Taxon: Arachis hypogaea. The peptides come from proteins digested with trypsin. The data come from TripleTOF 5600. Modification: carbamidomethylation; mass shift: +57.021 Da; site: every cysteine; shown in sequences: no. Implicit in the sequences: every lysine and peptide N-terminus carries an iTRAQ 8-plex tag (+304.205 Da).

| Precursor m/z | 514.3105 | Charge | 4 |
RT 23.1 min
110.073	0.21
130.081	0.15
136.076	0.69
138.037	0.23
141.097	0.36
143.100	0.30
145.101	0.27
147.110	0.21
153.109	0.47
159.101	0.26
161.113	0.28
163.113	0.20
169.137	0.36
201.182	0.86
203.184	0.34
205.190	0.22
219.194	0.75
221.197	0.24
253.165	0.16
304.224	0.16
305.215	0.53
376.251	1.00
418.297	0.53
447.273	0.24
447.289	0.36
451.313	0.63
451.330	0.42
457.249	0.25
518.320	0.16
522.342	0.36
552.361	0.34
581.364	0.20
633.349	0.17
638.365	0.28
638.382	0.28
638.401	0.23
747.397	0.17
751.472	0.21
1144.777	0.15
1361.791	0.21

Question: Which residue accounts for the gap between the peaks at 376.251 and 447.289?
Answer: Gap 71.038: alanine (A), residue mass 71.037.

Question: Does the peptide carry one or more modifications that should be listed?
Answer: No, none.

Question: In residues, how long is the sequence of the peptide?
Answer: 13 residues in total.

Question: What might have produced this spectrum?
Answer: AAADNYIRPLLTK
Match confidence: 0.99

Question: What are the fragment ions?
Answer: 376.25 b1, 136.08 Y immonium, 451.31 y1, 305.22 whole tag, 447.29 b2, 552.36 y2, 633.35 b4, 747.40 b5, 518.32 b3, 1144.78 y7

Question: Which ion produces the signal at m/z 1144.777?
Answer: The identity of the m/z 1144.777 peak is y7: the last 7 residues (IRPLLTK), charge 1+.

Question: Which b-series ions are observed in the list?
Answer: b1, b2, b3, b4 and b5.